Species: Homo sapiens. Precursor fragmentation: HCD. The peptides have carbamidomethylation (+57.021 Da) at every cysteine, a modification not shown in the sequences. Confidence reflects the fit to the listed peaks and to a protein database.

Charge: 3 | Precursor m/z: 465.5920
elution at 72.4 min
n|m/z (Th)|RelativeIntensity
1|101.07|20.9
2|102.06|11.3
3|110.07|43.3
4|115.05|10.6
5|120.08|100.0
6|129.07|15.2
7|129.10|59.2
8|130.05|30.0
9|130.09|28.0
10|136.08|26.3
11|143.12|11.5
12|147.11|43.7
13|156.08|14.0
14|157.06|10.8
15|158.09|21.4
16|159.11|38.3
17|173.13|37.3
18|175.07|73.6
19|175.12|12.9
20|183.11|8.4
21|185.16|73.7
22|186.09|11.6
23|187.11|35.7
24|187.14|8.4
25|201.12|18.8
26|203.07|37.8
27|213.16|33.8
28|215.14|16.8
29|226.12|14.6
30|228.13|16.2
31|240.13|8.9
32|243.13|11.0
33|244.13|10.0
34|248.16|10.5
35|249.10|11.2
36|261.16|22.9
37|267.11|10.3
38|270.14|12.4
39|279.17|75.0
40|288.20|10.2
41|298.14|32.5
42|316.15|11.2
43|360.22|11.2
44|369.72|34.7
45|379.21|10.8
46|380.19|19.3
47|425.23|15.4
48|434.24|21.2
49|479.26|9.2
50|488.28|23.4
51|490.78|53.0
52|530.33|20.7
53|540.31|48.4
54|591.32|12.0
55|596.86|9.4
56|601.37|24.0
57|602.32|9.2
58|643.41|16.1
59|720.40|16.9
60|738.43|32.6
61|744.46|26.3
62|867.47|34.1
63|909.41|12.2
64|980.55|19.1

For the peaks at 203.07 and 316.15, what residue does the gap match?
Difference 113.08, in line with leucine or isoleucine (L/I) (residue mass 113.08).

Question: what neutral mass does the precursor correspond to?
Mass (neutral) 1393.754 Da, computed as (m/z − 1.00728) × 3.

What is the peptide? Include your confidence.
DSLVIEHIQVNK - 0.99

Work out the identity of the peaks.
175.07 -> a2; 129.10 -> y1-H2O; 490.78 -> y8++; 540.31 -> y9++; 147.11 -> y1; 110.07 -> immonium H; 203.07 -> b2; 369.72 -> y6++; 867.47 -> y7; 738.43 -> y6; 298.14 -> b3-H2O; 130.09 -> y1-NH3; 601.37 -> y5; 488.28 -> y4; 261.16 -> y2; 434.24 -> y7++; 101.07 -> immonium Q; 380.19 -> int IEH; 980.55 -> y8; 425.23 -> y7-H2O++; 102.06 -> immonium E; 360.22 -> y3; 316.15 -> b3; 379.21 -> int HIQ; 244.13 -> y2-NH3; 596.86 -> y10++; 479.26 -> int VIEH

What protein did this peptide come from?
Large ribosomal subunit protein uL22 (RPL17, P18621), residues 110 to 121.